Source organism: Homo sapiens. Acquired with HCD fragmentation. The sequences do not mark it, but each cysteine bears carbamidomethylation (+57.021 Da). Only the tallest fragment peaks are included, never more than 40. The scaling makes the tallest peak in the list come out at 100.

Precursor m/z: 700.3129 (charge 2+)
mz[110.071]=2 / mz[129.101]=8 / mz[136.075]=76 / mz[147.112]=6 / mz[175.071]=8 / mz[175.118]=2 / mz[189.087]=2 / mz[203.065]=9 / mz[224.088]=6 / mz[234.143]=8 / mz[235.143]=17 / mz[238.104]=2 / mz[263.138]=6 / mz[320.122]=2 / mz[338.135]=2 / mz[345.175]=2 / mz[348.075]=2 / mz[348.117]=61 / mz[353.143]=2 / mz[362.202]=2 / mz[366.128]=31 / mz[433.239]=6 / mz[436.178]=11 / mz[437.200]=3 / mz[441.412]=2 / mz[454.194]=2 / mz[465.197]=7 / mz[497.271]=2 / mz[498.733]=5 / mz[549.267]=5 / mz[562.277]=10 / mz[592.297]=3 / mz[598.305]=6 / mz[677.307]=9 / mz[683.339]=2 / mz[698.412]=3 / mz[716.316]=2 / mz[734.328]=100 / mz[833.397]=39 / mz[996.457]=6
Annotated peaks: 129.101 y1-H2O; 136.075 Imm-Y; 147.112 y1; 234.143 y2; 235.143 internal-YV-CO; 263.138 internal-YV; 345.175 y3-NH3; 362.202 y3; 433.239 y4; 498.733 y9(2+); 562.277 y5; 677.307 y6; 716.316 y7-H2O; 734.328 y7; 833.397 y8; 996.457 y9
Best match: KDCYVGDEAQSK
Confidence: almost certain, 99%
Modified residues: only the fixed ones
Precursor mass error: +1.9 ppm
Explained intensity: 63%